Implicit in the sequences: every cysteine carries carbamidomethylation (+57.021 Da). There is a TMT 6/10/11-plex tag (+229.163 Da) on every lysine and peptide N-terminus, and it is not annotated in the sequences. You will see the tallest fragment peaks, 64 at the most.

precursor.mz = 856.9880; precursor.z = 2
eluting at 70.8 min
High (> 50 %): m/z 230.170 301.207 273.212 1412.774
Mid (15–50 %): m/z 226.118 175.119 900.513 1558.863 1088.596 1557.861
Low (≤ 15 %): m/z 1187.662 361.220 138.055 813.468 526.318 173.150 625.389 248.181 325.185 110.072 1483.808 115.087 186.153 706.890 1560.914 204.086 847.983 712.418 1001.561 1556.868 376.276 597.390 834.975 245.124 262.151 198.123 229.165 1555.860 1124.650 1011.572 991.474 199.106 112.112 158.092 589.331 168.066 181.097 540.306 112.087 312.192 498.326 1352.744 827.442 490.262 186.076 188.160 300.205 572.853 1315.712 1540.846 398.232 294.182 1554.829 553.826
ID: APQVSTPTLVEVSR (99%)
Mods: only the fixed ones | Formula: C72[13C]4H130N19[15N]O24 | Calculated monoisotopic mass: 1711.9671 Da | Share of listed intensity explained: 74% | Cleavages seen: 12 of 13 | Neutral mass: 1711.961 Da | Order not shown by the fragments: P7-T8
Fragment ions:
112.087 → imm. R-NH3
158.092 → y1-NH3
175.119 → y1
181.097 → internal TP-H2O
198.123 → internal PQ-CO
199.106 → internal TP
226.118 → internal PQ
230.170 → cleaved tag
245.124 → y2-NH3
262.151 → y2
273.212 → a1
294.182 → internal PTL-H2O
301.207 → b1
312.192 → internal PTL
325.185 → internal PQV
361.220 → y3
490.262 → y4
498.326 → a3
526.318 → b3
540.306 → internal PTLVE
589.331 → y5
597.390 → a4
625.389 → b4
706.890 → y13 2+
712.418 → b5
813.468 → b6
847.983 → p-H2O 2+
900.513 → y8
1001.561 → y9
1011.572 → b8
1088.596 → y10
1124.650 → b9
1187.662 → y11
1315.712 → y12
1412.774 → y13

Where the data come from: Source organism: Canis lupus familiaris. Sample details: material: cerebrospinal fluid; multiplexed groups: intervertebral disc herniation and healthy control, with pooled internal standard. The proteins had been digested by trypsin. The data come from Q Exactive Plus.